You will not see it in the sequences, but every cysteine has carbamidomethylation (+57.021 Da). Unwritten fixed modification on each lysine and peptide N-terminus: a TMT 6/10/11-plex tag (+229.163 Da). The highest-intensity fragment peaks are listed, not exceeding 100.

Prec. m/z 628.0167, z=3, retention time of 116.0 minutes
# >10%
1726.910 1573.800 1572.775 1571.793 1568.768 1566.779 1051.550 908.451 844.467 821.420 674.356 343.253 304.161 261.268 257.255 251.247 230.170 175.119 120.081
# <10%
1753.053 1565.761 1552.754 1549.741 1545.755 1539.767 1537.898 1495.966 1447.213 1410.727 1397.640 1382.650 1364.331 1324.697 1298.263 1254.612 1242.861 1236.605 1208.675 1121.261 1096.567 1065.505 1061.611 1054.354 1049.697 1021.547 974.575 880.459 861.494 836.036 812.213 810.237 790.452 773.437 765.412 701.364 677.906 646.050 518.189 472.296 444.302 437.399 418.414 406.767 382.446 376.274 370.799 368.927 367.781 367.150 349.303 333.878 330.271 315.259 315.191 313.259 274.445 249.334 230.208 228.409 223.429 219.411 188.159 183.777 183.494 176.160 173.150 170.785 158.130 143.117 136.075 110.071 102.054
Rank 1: LESDFSIAKEER
Match confidence: 0.99
Chemical formula: C77[13C]8H138N18[15N]2O27; Theoretical neutral mass: 1881.0249 Da; Mass error: +1.8 ppm; Matched intensity: 34%; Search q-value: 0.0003; Protein's organism: Mytilus galloprovincialis; Precursor neutral mass: 1881.028 Da
Peak annotations: {"y_1": 175.12, "y_2": 304.16, "y_4": 790.45, "y_5": 861.49, "y_6": 974.58, "y_7": 1061.61, "y_8": 1208.68, "y_10": 1410.73, "y_11": 1539.77, "b_1": 343.25, "b_2": 472.30, "b_4": 674.36, "b_5": 821.42, "b_6": 908.45, "b_7": 1021.55, "y_4-NH3": 773.44, "y_5-NH3": 844.47, "a_1": 315.26, "a_2": 444.30, "a_6": 880.46, "immonium E": 102.05, "immonium F": 120.08, "intact tag": 230.17}

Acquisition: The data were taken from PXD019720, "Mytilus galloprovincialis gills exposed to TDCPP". Organism(s): Mytilus galloprovincialis. Conditions of this sample: run type: fraction series; material: gills; mixed conditions: control, solvent control (acetone) and TDCPP 10 µg/L at 7 and 28 days; extract: high pH reversed-phase peptide fraction; fraction: fraction 4. The protein sample was treated with trypsin for digestion. Spectra from LTQ Orbitrap Elite.